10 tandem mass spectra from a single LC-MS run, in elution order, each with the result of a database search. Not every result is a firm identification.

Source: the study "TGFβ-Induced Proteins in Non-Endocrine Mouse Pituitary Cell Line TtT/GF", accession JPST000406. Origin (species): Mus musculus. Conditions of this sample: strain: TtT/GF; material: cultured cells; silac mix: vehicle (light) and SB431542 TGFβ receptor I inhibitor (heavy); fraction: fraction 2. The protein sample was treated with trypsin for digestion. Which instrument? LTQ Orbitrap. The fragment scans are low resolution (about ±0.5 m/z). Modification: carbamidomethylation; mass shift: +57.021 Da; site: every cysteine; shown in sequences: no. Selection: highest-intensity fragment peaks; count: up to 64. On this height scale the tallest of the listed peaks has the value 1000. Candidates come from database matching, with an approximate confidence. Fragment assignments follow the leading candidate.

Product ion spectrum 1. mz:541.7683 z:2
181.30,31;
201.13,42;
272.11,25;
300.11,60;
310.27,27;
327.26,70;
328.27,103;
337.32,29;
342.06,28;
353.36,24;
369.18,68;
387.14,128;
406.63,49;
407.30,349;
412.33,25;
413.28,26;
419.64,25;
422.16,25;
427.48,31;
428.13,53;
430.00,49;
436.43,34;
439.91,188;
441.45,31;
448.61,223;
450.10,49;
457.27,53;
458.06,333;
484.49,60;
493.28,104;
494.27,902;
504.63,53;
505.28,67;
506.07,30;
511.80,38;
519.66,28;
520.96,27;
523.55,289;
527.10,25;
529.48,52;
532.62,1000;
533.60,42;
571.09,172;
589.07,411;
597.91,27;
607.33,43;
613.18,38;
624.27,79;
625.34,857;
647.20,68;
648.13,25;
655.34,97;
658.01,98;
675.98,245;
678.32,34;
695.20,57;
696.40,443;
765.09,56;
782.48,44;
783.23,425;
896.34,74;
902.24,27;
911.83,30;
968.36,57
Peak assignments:
310.27: y_2
407.30: y_3
494.27: y_4
625.34: y_5
696.40: y_6
783.23: y_7
896.34: y_8
448.61: y_8²⁺
300.11: b_3
387.14: b_4
458.06: b_5
589.07: b_6
675.98: b_7
902.24: b_9
678.32: y_6-H2O
369.18: b_4-H2O
571.09: b_6-H2O
272.11: a_3
439.91: y_8-H2O²⁺ or b_5-H2O
532.62: precursor-H2O²⁺
First choice: ADLSAMSPER(+6.02), 99%
Error: +4.7 ppm

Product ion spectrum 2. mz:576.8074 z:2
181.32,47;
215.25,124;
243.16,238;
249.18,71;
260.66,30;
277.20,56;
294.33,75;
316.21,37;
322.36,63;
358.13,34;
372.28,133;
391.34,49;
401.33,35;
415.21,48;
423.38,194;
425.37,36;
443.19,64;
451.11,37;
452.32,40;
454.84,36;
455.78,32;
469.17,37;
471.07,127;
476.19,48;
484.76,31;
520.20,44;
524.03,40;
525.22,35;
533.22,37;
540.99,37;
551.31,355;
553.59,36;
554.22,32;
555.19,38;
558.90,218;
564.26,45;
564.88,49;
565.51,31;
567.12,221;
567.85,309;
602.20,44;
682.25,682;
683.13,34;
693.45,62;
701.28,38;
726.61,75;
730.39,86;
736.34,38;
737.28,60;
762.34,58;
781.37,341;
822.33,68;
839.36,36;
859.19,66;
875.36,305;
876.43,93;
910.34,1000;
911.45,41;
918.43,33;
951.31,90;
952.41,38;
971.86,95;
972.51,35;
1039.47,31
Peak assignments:
181.32: y_1
294.33: y_2
423.38: y_3
551.31: y_4
682.25: y_5
781.37: y_6
910.34: y_7
1039.47: y_8
243.16: b_2
372.28: b_3
471.07: b_4
602.20: b_5
730.39: b_6
972.51: b_8
277.20: y_2-NH3
533.22: y_4-H2O
215.25: a_2
567.85: precursor-H2O²⁺
683.13: y_5 M+1
911.45: y_7 M+1
First choice: LEEVMQELR(+6.02), 99%
Error: +4.4 ppm

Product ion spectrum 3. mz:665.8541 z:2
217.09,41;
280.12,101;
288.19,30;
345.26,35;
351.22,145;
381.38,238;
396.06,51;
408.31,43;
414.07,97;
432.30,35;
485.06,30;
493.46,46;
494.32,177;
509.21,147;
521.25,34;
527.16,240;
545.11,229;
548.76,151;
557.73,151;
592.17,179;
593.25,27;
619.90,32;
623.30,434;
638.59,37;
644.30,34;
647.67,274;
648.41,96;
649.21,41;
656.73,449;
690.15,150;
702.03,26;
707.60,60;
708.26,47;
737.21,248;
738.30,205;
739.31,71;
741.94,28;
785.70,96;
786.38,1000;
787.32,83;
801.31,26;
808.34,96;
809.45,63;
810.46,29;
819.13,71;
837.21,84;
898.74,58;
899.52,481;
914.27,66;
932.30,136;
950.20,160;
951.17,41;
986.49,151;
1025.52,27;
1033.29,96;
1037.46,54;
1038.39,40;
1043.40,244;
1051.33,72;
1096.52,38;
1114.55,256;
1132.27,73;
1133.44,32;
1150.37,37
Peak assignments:
280.12: y_2
381.38: y_3
494.32: y_4
623.30: y_5
786.38: y_6
899.52: y_7
986.49: y_8
1043.40: y_9
1114.55: y_10
557.73: y_10²⁺
217.09: b_2
288.19: b_3
545.11: b_6
708.26: b_7
837.21: b_8
1051.33: b_10
1150.37: b_11
1025.52: y_9-H2O
1096.52: y_10-H2O
548.76: y_10-H2O²⁺
414.07: b_5-H2O
527.16: b_6-H2O
690.15: b_7-H2O
932.30: b_9-H2O
656.73: precursor-H2O²⁺
787.32: y_6 M+1
First choice: TDAGSLYELTVR(+6.02), 99%
Error: +4.9 ppm

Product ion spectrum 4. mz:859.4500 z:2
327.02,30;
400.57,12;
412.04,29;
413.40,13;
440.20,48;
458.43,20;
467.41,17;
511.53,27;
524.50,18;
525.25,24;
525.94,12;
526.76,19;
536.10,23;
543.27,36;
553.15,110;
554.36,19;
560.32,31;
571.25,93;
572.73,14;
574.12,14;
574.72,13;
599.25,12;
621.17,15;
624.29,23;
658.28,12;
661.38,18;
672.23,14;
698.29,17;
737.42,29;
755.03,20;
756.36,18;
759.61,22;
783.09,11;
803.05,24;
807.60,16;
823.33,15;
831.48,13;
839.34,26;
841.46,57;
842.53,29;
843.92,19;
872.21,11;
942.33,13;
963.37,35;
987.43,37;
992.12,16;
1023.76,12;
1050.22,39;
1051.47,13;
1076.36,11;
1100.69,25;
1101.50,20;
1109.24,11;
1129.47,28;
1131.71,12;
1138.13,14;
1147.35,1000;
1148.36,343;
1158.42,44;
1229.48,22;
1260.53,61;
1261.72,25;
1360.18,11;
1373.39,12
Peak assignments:
624.29: y_4
1147.35: y_9
1260.53: y_10
571.25: b_6
1129.47: y_9-H2O
327.02: b_4-H2O
440.20: b_5-H2O
553.15: b_6-H2O
543.27: a_6
1148.36: y_9 M+1
1261.72: y_10 M+1
First choice: ESAGLIPSPELQEWR(+6.02), 99%
Error: +4.4 ppm

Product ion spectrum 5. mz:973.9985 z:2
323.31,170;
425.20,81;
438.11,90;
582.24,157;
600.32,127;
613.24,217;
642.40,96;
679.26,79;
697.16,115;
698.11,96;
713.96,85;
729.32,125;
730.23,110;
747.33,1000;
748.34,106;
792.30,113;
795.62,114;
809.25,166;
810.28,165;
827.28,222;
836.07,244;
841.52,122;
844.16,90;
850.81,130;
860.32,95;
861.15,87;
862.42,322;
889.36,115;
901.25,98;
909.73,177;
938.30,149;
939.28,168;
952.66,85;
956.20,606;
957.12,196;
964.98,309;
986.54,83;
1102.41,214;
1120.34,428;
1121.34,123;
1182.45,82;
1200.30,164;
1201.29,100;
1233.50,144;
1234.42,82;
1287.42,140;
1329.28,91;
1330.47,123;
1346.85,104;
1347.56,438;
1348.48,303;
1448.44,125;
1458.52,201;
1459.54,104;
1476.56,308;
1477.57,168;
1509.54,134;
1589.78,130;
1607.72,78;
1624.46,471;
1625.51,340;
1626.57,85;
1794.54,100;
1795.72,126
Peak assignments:
323.31: y_3
438.11: y_4
600.32: y_5
747.33: y_6
862.42: y_7
1120.34: y_9
1233.50: y_10
1347.56: y_11
1476.56: y_12
1589.78: y_13
795.62: y_13²⁺
827.28: b_8
956.20: b_9
1200.30: b_11
1509.54: b_13
1624.46: b_14
841.52: b_15²⁺
1794.54: b_16
729.32: y_6-H2O
1102.41: y_9-H2O
1458.52: y_12-H2O
697.16: b_7-NH3
809.25: b_8-H2O
939.28: b_9-NH3
1182.45: b_11-H2O
1607.72: b_14-NH3
582.24: b_6-H2O or y_5-H2O
938.30: b_9-H2O or y_16²⁺
1330.47: b_12-NH3 or y_11-NH3
964.98: precursor-H2O²⁺
748.34: y_6 M+1
957.12: b_9 M+1
1121.34: y_9 M+1
1201.29: b_11 M+1
1234.42: y_10 M+1
1348.48: y_11 M+1
1459.54: y_12-H2O M+1
1477.57: y_12 M+1
1625.51: b_14 M+1
1795.72: b_16 M+1
First choice: AGTQIENIEEDFR(+6.02)DGLK(+6.02), 99%
Error: +2.1 ppm

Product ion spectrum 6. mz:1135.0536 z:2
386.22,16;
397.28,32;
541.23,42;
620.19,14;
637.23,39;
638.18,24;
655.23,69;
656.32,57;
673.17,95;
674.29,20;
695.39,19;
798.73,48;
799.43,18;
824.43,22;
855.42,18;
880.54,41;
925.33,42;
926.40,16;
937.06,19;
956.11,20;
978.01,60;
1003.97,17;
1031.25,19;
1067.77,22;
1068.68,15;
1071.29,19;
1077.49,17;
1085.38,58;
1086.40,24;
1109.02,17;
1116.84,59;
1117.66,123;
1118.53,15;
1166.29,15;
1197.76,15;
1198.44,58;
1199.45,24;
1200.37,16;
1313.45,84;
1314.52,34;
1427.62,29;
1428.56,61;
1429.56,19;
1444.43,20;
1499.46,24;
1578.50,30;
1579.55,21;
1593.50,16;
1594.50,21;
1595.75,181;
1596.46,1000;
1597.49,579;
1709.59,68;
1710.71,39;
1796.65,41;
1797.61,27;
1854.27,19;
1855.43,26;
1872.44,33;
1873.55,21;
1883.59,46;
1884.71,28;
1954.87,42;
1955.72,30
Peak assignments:
397.28: y_3
824.43: y_7
925.33: y_8
1085.38: y_9
1198.44: y_10
1313.45: y_11
1499.46: y_13
1596.46: y_14
798.73: y_14²⁺
1709.59: y_15
1796.65: y_16
1883.59: y_17
1954.87: y_18
978.01: y_18²⁺
673.17: b_6
1071.29: b_10
1578.50: y_14-H2O
655.23: b_6-H2O
1427.62: b_13-H2O
674.29: b_6 M+1
926.40: y_8 M+1
1086.40: y_9 M+1
1199.45: y_10 M+1
1314.52: y_11 M+1
1597.49: y_14 M+1
1710.71: y_15 M+1
1797.61: y_16 M+1
1884.71: y_17 M+1
1955.72: y_18 M+1
First choice: WQASSLPADDLCTENAIMLK(+6.02), 99%
Error: +2.8 ppm

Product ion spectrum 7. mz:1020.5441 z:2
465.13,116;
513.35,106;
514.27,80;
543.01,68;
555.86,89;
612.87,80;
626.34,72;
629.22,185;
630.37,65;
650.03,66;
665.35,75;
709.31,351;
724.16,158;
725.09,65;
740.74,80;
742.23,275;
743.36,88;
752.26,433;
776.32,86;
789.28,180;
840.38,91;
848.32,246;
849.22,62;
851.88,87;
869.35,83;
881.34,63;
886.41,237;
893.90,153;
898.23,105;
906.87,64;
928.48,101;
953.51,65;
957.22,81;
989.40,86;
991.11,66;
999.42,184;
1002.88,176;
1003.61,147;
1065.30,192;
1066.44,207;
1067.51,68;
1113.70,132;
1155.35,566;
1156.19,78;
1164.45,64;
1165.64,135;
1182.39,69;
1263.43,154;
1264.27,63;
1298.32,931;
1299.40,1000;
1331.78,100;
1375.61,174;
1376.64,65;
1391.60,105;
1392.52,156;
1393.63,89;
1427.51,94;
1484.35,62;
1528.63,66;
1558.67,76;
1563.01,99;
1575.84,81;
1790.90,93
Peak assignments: none made
First choice: none found

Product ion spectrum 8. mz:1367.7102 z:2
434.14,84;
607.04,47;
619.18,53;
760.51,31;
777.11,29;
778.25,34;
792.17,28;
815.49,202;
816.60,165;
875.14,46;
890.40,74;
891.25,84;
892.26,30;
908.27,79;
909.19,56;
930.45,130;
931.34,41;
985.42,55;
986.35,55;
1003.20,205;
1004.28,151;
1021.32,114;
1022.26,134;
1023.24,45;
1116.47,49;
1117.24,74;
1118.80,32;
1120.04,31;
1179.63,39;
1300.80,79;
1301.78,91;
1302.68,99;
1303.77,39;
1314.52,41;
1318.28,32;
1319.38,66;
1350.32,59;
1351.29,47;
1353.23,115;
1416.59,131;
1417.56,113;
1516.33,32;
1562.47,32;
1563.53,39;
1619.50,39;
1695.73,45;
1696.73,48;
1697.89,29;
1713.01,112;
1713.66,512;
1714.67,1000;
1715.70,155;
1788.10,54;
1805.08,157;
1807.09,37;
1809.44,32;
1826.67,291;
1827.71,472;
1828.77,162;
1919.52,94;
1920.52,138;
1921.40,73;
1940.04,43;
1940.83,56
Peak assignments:
434.14: y_4
619.18: y_6
815.49: y_8
930.45: y_9
1116.47: y_11
1302.68: y_13
1416.59: y_14
1713.66: y_17
1826.67: y_18
1940.04: y_19
607.04: b_5
908.27: b_8
1021.32: b_9
1919.52: b_18
1695.73: y_17-H2O
777.11: b_7-H2O
778.25: b_7-NH3
890.40: b_8-H2O
891.25: b_8-NH3
1003.20: b_9-H2O
892.26: b_8-NH3 M+1
909.19: b_8 M+1
931.34: y_9 M+1
1303.77: y_13 M+1
1417.56: y_14 M+1
First choice: TEFTQGMILPTVNGESVDPVGQPALK(+6.02), 90%
Error: +2.5 ppm

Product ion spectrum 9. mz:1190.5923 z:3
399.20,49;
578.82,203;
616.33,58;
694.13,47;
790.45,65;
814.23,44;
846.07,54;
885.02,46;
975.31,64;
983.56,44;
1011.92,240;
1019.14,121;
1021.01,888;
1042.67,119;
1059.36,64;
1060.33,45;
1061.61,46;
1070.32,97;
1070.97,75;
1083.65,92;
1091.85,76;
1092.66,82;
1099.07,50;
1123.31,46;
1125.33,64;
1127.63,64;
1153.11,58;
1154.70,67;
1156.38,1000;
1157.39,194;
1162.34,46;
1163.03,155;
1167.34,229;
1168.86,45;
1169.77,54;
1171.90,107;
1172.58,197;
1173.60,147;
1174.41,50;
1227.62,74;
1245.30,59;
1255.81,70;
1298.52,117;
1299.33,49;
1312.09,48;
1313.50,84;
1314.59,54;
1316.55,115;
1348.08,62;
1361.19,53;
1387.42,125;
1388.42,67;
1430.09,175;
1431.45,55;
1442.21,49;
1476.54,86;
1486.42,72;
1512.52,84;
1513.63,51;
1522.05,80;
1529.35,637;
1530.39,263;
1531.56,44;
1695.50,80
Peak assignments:
399.20: y_3
1059.36: y_9
1156.38: y_10
578.82: y_10²⁺
1387.42: y_12
694.13: y_12²⁺
1486.42: y_13
1021.01: y_19²⁺
1070.32: y_20²⁺
1127.63: y_21²⁺
1312.09: y_25²⁺
846.07: b_7
1245.30: b_11
1316.55: b_12
1529.35: b_14
1042.67: b_20²⁺
1091.85: b_21²⁺
1171.90: b_22²⁺
1695.50: b_32²⁺
1011.92: y_19-H2O²⁺
1298.52: b_12-H2O
1512.52: b_14-NH3
1163.03: y_22²⁺ or b_22-H2O²⁺
1157.39: y_10 M+1
1388.42: y_12 M+1
1513.63: b_14-NH3 M+1
1530.39: b_14 M+1
First choice: CLGELICTLNAANVPAGTEVVCAPPTAYIDFAR(+6.02), 99%
Error: +2.5 ppm

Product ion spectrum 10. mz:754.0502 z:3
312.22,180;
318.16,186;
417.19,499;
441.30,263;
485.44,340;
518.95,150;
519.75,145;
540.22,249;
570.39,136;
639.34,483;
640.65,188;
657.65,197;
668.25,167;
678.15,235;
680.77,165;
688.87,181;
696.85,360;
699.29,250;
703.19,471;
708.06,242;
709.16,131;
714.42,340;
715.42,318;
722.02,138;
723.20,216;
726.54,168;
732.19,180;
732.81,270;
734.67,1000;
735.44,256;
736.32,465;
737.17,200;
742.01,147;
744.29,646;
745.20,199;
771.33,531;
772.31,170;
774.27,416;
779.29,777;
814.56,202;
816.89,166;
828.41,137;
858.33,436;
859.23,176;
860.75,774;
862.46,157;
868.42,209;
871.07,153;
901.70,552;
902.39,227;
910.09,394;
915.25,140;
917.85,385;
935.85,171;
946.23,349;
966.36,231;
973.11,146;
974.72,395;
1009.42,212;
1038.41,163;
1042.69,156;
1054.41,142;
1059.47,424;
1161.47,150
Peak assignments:
312.22: y_2
441.30: y_3
540.22: y_4
703.19: y_5
774.27: y_6
946.23: y_8
1059.47: y_9
917.85: y_16²⁺
1038.41: b_10
657.65: b_12²⁺
744.29: b_14²⁺
779.29: b_15²⁺
860.75: b_16²⁺
974.72: b_18²⁺
699.29: b_13-H2O²⁺
First choice: QPTVPESLADYITAAYVEMR(+6.02), 90%
Error: +4.4 ppm